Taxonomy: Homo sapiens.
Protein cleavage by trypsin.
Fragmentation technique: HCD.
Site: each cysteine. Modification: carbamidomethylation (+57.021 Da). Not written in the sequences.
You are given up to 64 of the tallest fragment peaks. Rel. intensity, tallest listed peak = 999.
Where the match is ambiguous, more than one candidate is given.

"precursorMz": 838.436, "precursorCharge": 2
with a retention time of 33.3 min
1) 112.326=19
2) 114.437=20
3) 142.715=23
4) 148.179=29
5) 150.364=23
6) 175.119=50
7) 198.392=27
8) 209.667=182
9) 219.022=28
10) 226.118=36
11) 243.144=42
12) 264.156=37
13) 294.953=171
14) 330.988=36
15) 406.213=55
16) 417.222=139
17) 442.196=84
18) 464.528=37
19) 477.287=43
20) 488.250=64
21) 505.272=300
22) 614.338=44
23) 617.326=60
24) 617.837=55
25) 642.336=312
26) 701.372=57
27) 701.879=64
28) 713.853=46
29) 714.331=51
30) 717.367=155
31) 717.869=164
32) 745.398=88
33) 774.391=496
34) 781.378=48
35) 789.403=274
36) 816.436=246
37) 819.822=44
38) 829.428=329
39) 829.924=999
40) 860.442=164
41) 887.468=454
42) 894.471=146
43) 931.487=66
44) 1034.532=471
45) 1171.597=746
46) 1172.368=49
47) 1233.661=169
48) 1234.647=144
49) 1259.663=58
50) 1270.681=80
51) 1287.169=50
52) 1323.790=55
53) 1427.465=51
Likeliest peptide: KNYVHFAATQVQNR - 0.99
Mods: none
Elemental formula: C74H114N24O21
Calculated mass: 1674.8590 Da
Share of listed intensity explained: 76%
Cleavages seen: 10 of 13
Protein: E3 ubiquitin-protein ligase TRIM33 (TRIM33, Q9UPN9)
Protein's organism: Homo sapiens
Order not fixed by the main ion series: T9-V11, Q12-N13
Labelled peaks:
m/z 175.119: y1
m/z 226.118: b2-NH3
m/z 243.144: b2
m/z 406.213: b3
m/z 417.222: y3
m/z 488.250: b4-NH3
m/z 505.272: b4
m/z 614.338: a5
m/z 642.336: b5
m/z 717.367: y12++
m/z 717.869: y12++ isotope
m/z 745.398: y6
m/z 774.391: y13++
m/z 789.403: b6
m/z 816.436: y7
m/z 829.428: p-H2O++
m/z 829.924: p-NH3++
m/z 860.442: b7
m/z 887.468: y8
m/z 931.487: b8
m/z 1034.532: y9
m/z 1171.597: y10
m/z 1259.663: b11
m/z 1270.681: y11